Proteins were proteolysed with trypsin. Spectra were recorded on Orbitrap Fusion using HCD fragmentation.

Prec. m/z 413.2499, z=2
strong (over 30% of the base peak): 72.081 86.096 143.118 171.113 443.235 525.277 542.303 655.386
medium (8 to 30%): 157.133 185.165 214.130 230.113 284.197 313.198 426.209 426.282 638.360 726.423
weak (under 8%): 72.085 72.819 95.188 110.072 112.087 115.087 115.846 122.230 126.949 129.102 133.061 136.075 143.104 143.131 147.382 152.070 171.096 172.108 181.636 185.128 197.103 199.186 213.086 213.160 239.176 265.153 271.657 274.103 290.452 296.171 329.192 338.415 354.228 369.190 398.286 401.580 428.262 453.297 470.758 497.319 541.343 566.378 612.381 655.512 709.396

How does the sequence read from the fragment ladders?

Precursor m/z 413.2499, charge 2+, neutral mass 824.485 Da.

Starting from water plus a proton (19.018), the y series reads from the C-terminus:
y1 133.061: +114.043 = N
y2 230.113: +97.052 = P
y4 443.235: +213.122 = a mass that would fit G + R, or N + V
y5 542.303: +99.068 = V
y6 655.386: +113.083 = L/I
y7 726.423: +71.037 = A
Last y ion to whole peptide (MH+): 99.07 = V

Reading from the N-terminal end, the b series starts at a proton (1.007):
b2 171.113: +170.106 = a mass that would fit A + V, or G + L/I
b3 284.197: +113.084 = L/I

Reading, N- to C-terminus: VALV<213.122>PN (unresolved stretches are given as masses). Any L could be I.

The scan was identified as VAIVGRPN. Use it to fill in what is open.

213.122 Da is GR, whose residues add up to 213.123.
The whole peptide comes to 824.487 Da, against 824.485 measured.

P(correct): 0.99
Peak identities:
72.081 → Imm-V
86.096 → Imm-L/I
112.087 → Imm-R-NH3
133.061 → y1
143.118 → a2
157.133 → internal AI-CO
171.113 → b2
185.128 → internal AI
185.165 → internal IV-CO
213.086 → y2-NH3
213.160 → internal IV
214.130 → internal GR
230.113 → y2
271.657 → y5^2
284.197 → b3
313.198 → internal VGR
369.190 → y3-NH3
426.209 → y4-NH3
426.282 → internal IVGR
443.235 → y4
525.277 → y5-NH3
542.303 → y5
638.360 → y6-NH3
655.386 → y6
709.396 → y7-NH3
726.423 → y7